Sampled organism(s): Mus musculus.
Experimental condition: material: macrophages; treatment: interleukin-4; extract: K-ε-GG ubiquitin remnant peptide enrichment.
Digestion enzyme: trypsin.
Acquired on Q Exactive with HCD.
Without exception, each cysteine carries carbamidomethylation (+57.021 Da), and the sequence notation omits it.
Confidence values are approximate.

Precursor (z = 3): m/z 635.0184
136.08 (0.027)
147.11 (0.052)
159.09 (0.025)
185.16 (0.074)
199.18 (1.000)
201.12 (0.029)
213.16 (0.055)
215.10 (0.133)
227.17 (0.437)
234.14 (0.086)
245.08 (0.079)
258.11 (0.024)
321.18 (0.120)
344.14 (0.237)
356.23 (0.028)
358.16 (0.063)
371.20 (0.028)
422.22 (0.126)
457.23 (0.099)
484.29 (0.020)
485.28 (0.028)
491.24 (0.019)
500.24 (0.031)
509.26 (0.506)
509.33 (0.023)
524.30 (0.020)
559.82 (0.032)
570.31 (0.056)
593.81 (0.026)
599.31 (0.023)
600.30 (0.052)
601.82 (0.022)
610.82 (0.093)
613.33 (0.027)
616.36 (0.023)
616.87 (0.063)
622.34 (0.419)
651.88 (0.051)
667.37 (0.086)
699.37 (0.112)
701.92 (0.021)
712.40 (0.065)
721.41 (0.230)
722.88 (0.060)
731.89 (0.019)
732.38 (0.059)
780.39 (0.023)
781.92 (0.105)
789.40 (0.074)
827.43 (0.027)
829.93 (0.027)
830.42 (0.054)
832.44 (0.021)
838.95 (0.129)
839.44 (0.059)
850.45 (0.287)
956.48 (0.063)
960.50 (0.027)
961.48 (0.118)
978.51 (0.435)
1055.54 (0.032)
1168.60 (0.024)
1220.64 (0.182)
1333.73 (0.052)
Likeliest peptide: IIVDELK(+114.04)QEVISTSSK (0.99)
Elemental formula: C82H143N21O30; Theoretical neutral mass: 1902.0310 Da; Precursor error: +1.3 ppm; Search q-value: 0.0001; From protein: Small ribosomal subunit protein RACK1 (Rack1, P68040); Location: 265-280
Fragment ions:
136.08 (0.027) [?]
147.11 (0.052) [y1]
159.09 (0.025) [?]
185.16 (0.074) [internal IV-CO]
199.18 (1.000) [a2]
201.12 (0.029) [internal IS]
213.16 (0.055) [internal IV]
215.10 (0.133) [internal VD]
227.17 (0.437) [b2]
234.14 (0.086) [y2]
245.08 (0.079) [internal DE]
258.11 (0.024) [internal QE]
321.18 (0.120) [y3]
344.14 (0.237) [internal VDE]
356.23 (0.028) [internal LK(+114.04)]
358.16 (0.063) [internal DEL]
371.20 (0.028) [internal K(+114.04)Q]
422.22 (0.126) [y4]
457.23 (0.099) [internal IVDE]
484.29 (0.020) [internal LK(+114.04)Q]
485.28 (0.028) [?]
491.24 (0.019) [y5-H2O]
500.24 (0.031) [internal K(+114.04)QE]
509.26 (0.506) [y5]
509.33 (0.023) [?]
524.30 (0.020) [?]
559.82 (0.032) [?]
570.31 (0.056) [b5]
593.81 (0.026) [?]
599.31 (0.023) [?]
600.30 (0.052) [internal DELK(+114.04)]
601.82 (0.022) [y10-H2O(2+)]
610.82 (0.093) [y10(2+)]
613.33 (0.027) [internal ELK(+114.04)Q]
616.36 (0.023) [?]
616.87 (0.063) [?]
622.34 (0.419) [y6]
651.88 (0.051) [?]
667.37 (0.086) [y11(2+)]
699.37 (0.112) [?]
701.92 (0.021) [?]
712.40 (0.065) [?]
721.41 (0.230) [y7]
722.88 (0.060) [y12-H2O(2+)]
731.89 (0.019) [y12(2+)]
732.38 (0.059) [?]
780.39 (0.023) [y13-H2O(2+)]
781.92 (0.105) [?]
789.40 (0.074) [y13(2+)]
827.43 (0.027) [?]
829.93 (0.027) [y14-H2O(2+)]
830.42 (0.054) [y14-NH3(2+)]
832.44 (0.021) [y8-H2O]
838.95 (0.129) [?]
839.44 (0.059) [?]
850.45 (0.287) [y8]
956.48 (0.063) [?]
960.50 (0.027) [y9-H2O]
961.48 (0.118) [y9-NH3]
978.51 (0.435) [y9]
1055.54 (0.032) [?]
1168.60 (0.024) [?]
1220.64 (0.182) [y10]
1333.73 (0.052) [y11]